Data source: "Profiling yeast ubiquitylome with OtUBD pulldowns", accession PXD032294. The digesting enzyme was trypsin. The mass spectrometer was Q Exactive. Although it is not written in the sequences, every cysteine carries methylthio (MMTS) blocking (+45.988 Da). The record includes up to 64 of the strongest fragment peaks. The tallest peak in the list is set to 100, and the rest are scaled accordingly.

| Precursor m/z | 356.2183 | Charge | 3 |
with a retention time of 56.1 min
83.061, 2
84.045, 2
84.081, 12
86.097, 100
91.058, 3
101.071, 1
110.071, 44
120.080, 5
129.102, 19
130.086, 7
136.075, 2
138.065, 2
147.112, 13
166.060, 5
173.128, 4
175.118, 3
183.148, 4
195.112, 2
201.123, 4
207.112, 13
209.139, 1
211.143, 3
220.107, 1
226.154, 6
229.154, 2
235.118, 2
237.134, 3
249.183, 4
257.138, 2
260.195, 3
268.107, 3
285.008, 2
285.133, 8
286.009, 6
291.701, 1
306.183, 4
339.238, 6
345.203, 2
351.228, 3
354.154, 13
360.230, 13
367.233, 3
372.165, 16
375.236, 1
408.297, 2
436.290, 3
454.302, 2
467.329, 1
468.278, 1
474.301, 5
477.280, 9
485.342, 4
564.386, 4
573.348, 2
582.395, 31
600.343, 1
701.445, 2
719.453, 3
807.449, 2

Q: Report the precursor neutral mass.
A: First m/z − 1.00728, then × 3: 1065.633 Da.

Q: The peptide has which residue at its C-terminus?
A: The residue is lysine (K).

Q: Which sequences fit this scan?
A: ISFHPKPLK
Match confidence: 99%
Competing matches: nothing close

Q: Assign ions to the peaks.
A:
| m/z | ion |
|---|---|
| 84.081 | Imm-K-17 |
| 86.097 | Imm-L/I |
| 110.071 | Imm-H |
| 120.080 | Imm-F |
| 129.102 | y1-18 |
| 130.086 | y1-17 |
| 147.112 | y1 |
| 173.128 | a2 |
| 183.148 | internal PL-28 |
| 201.123 | b2 |
| 211.143 | internal PL |
| 226.154 | internal PK |
| 235.118 | internal HP |
| 257.138 | internal FH-28 |
| 260.195 | y2 |
| 285.133 | internal FH |
| 291.701 | y5(2+) |
| 339.238 | y3-18 |
| 354.154 | internal SFH-18 |
| 360.230 | y6(2+) |
| 372.165 | internal SFH |
| 436.290 | internal PKPL |
| 467.329 | y4-18 |
| 468.278 | y8-18(2+) |
| 477.280 | y8(2+) |
| 485.342 | y4 |
| 582.395 | y5 |
| 719.453 | y6 |
| 807.449 | b7 |